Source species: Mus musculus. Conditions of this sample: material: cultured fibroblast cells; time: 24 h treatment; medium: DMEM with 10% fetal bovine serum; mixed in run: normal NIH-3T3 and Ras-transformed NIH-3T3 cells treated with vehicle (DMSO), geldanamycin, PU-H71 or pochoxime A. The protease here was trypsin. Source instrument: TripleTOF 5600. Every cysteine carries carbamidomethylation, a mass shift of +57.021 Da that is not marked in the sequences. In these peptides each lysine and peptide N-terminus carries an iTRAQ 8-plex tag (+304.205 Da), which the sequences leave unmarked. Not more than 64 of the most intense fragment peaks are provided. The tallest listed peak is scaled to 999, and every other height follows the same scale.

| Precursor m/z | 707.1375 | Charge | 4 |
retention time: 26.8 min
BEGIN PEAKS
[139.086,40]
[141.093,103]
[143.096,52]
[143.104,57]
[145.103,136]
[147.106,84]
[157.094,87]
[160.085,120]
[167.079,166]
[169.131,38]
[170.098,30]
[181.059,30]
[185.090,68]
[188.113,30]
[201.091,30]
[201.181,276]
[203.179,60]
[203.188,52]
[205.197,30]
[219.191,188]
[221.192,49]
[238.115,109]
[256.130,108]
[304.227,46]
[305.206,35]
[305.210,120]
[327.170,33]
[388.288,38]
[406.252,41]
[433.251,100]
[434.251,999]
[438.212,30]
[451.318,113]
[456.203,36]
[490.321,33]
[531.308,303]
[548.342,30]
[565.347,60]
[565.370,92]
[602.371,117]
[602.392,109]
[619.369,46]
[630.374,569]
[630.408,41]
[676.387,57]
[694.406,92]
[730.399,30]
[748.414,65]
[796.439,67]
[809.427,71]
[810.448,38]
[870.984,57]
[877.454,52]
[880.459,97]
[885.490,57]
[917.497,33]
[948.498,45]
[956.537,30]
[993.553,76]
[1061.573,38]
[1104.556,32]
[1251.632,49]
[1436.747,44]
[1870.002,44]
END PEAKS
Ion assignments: 451.32: y1, 565.37: y2, 694.41: y3, 809.43: y4, 880.46: y5, 993.55: y6, 1251.63: y8, 870.98: y10^2, 1870.00: y11, 434.25: b1, 531.31: b2, 630.37: b3, 885.49: b6, 956.54: b7, 548.34: y2-17, 676.39: y3-18, 796.44: b5-18, 406.25: a1, 602.39: a3, 185.09: internal PS, 256.13: internal PSA, 619.37: internal EGK, 748.41: internal EGKE, 305.21: cleaved tag
Likeliest peptide: EPVPSAAEGKEELADENK [firm]
Modified residues: only the fixed ones
Formula: C101[13C]21H201N30[15N]3O42
Calculated monoisotopic mass: 2824.5222 Da
Error: -0.5 ppm
Protein: Caveolae-associated protein 2 (Cavin2, Q63918)
Location: 174-191
Measured neutral mass: 2824.521 Da
Order not fixed by the main ion series: P4-A6, G9-K10